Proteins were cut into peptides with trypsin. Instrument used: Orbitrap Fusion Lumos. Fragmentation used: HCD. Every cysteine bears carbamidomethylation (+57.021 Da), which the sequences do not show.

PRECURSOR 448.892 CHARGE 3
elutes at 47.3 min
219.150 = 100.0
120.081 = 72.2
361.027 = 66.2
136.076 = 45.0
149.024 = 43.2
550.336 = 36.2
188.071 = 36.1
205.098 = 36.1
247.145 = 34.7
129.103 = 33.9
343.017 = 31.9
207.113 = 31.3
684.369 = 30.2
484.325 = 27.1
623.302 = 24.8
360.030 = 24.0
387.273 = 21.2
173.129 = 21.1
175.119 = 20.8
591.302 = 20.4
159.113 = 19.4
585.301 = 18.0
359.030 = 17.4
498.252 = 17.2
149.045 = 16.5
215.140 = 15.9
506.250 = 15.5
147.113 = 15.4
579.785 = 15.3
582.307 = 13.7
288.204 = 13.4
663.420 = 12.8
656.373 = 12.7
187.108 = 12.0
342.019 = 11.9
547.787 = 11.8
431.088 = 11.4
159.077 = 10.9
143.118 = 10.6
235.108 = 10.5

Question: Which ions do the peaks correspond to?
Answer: y1 = 175.119, y4 = 582.307, y8^2 = 506.250, y9^2 = 579.785, y10^2 = 623.302, b2 = 187.108, y9-CH4SO^2 = 547.787, y10-CH4SO^2 = 591.302, a2 = 159.113, Imm-F = 120.081

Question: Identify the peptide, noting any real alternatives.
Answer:
* VSFDADKLFM[Oxidation]R, 99%

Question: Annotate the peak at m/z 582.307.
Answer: Assignment for m/z 582.307: y4, i.e. the last 4 residues (LFMR), charge 1+.

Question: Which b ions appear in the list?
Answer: b2.